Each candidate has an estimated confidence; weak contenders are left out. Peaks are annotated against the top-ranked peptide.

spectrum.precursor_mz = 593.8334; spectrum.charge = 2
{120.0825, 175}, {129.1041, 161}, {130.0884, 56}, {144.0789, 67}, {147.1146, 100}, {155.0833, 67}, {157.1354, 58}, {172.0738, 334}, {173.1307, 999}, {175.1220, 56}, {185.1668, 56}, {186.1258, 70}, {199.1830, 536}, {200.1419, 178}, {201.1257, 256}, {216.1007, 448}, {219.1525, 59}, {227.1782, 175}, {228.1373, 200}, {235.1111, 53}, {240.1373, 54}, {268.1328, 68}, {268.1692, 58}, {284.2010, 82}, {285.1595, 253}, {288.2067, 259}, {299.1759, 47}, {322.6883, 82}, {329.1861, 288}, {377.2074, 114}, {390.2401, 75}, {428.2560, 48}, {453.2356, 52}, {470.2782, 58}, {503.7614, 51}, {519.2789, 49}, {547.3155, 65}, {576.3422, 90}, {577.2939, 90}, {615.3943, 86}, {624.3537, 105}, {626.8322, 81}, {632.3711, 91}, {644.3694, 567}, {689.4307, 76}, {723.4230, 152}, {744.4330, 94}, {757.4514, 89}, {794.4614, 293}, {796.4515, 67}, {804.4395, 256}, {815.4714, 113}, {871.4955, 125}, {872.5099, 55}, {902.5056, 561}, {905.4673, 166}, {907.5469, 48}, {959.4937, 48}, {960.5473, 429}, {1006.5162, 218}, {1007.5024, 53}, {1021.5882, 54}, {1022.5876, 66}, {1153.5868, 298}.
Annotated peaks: 175.1220 = y1 +R, 288.2067 = y2 +L, 615.3943 = y5 +VLD, 744.4330 = y6 +E, 815.4714 = y7 +A, 902.5056 = y8 +S, 172.0738 = b2 +NG, 285.1595 = b3 +I, 268.1328 = b3-NH3, 144.0789 = a2
Possible peptides:
1) NGISAEVLDLR [0.99]
Mods: none; Formula: C50H87N15O18; Theoretical neutral mass: 1185.6354 Da; Share of listed intensity explained: 19%; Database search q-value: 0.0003; Precursor neutral mass: 1185.652 Da
Another precursor seems to contribute: KGVNAPGVAINLPGITEK (3+, m/z 593.35): 147.1146 = y1, 186.1258 = b2, 377.2074 = y3, 470.2782 = b5, 547.3155 = y5, 624.3537 = b7, 644.3694 = y6, 723.4230 = b8, 757.4514 = y7, 794.4614 = b9, 871.4955 = y8, 907.5469 = b10, 1021.5882 = b11

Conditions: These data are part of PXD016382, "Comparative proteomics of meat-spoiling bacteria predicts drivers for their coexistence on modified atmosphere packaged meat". Enzyme used for proteolysis: trypsin. Setup: Q Exactive HF-X, HCD.